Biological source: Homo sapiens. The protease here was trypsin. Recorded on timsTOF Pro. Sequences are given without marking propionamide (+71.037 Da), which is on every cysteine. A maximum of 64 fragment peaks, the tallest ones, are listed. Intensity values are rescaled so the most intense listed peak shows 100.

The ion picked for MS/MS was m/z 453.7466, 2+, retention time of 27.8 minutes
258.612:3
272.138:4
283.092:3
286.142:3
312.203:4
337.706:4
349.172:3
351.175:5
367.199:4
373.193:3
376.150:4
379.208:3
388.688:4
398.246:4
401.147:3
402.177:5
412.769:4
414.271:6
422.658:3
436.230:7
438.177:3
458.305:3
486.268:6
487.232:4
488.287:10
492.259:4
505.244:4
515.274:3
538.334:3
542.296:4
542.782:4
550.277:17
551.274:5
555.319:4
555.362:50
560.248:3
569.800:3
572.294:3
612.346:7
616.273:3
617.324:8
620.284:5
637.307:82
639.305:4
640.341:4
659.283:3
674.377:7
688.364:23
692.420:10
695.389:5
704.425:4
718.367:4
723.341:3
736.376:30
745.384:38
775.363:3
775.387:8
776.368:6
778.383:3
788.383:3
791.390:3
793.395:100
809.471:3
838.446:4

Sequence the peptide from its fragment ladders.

The precursor's neutral mass is 905.479 Da, given m/z 453.7466 and charge 2+.

The y series is read from the C-terminus and starts from water plus a proton (19.018):
y 436.230: +417.212 = a stretch that the mass alone does not identify
y 550.277: +114.047 = N
y 637.307: +87.030 = S
y 736.376: +99.069 = V
y 793.395: +57.019 = G
What remains between the final y ion and the whole peptide (MH+)? 113.09 = L/I

These steps get as far as LGVSN[417.212 Da], leaving the gaps open. L stands for leucine or isoleucine, which have the same mass.

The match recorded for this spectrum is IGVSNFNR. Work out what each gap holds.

Gap 417.212 -> FNR (417.212)
Whole peptide: calculated 905.472 Da, measured 905.479.

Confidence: 0.95
Peak identities: 793.395 [y7] | 637.307 [y5] | 736.376 [y6] | 550.277 [y4] | 775.387 [y7-H2O] | 436.230 [y3] | 776.368 [y7-NH3] | 620.284 [y5-NH3] | 718.367 [y6-H2O] | 272.138 [y2-NH3] | 388.688 [y7-NH3^2]